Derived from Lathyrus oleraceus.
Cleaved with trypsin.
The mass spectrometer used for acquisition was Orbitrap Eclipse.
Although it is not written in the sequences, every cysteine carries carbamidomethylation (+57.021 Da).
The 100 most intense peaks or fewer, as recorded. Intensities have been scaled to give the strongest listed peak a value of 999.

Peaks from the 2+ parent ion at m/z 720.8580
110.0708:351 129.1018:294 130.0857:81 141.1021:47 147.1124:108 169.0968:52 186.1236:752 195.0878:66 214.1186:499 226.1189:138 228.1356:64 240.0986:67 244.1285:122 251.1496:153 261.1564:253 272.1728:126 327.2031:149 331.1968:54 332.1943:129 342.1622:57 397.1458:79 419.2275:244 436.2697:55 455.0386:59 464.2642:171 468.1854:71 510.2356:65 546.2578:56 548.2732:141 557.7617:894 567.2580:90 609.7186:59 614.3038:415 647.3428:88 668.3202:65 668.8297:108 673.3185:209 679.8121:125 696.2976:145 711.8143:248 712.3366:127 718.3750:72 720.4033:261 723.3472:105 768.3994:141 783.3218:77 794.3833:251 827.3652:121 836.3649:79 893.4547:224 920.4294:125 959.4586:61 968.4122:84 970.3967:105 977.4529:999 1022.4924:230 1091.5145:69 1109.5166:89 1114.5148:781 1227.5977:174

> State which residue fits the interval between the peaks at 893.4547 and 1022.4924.
The gap equals 129.0377 and corresponds to glutamate (E), which has a residue mass of 129.0426.

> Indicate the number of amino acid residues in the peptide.
14 residues long.

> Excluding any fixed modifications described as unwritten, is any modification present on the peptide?
The answer is no.

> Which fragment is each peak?
y1 +K	147.1124
y2 +N	261.1564
y3 +A	332.1943
y4 +S	419.2275
y5 +E	548.2732
y6 +V	647.3428
y7 +A	718.3750
y9 +SD	920.4294
y10 +G	977.4529
y11 +H	1114.5148
y11++	557.7617
y12 +I	1227.5977
y12++	614.3038
b2 +NV	214.1186
b3 +I	327.2031
b4 +H	464.2642
b7 +GSD	723.3472
b8 +A	794.3833
b9 +V	893.4547
b10 +E	1022.4924
b11 +S	1109.5166
y1-H2O	129.1018
y1-NH3	130.0857
y2-NH3	244.1285
y10-H2O	959.4586
b11-H2O	1091.5145
b11-H2O++	546.2578
a2	186.1236
a4	436.2697
prec-NH3++	712.3366
internal HG	195.0878
internal IH	251.1496
internal HGSD	397.1458
imm. H	110.0708

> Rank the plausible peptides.
NVIHGSDAVESANK
Posterior probability: 0.99